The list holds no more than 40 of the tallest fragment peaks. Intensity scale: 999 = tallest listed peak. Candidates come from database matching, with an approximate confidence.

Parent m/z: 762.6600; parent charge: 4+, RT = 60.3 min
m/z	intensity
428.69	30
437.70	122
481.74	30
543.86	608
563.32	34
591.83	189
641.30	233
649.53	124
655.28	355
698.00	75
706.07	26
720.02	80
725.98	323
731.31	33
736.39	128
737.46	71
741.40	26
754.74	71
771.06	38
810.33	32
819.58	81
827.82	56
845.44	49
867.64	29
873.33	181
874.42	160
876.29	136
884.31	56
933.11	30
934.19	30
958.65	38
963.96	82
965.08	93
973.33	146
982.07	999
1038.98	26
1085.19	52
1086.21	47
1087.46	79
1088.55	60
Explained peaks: 481.74 = y4 2+, 563.32 = y5 2+ +Y, 641.30 = y7 2+ +VG, 698.00 = y8 2+ +I, 819.58 = y10 2+ +EN, 876.29 = y11 2+ +N, 982.07 = y13 2+ +PN, 655.28 = y13 3+, 725.98 = y15 3+ +PD, 736.39 = b4, 873.33 = b5 +H, 437.70 = b5 2+, 591.83 = b8 2+ or y6 2+, 973.33 = y13-H2O 2+ or y13-NH3 2+, 737.46 = b4 M+1
Ranked matches:
1) [+229.1629]-YLTEHPDPNNENIVGYN[+0.9840]NK[+229.1629]K[+229.1629]: 30%
2) [+229.1629]-YLTEHPDPNNENIVGYNN[+0.9840]K[+229.1629]K[+229.1629]: 25%
3) [+229.1629]-YLTEHPDPN[+0.9840]NENIVGYNNK[+229.1629]K[+229.1629]: 10%
Same sequence; the site is what is uncertain.
Neutral mass: 3046.611 Da

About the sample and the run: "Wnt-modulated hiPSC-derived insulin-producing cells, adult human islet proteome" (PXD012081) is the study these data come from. The sample was taken from Homo sapiens. Sample conditions: run type: fraction series; material: hiPSC-derived pancreatic endocrine cells and adult pancreatic islets (mixed in TMT pool); extract: basic pH reversed-phase peptide fraction. Cleaved with trypsin. The instrument was Orbitrap Fusion, and the fragmentation method was CID. MS2 resolution: low (0.5 m/z tolerance).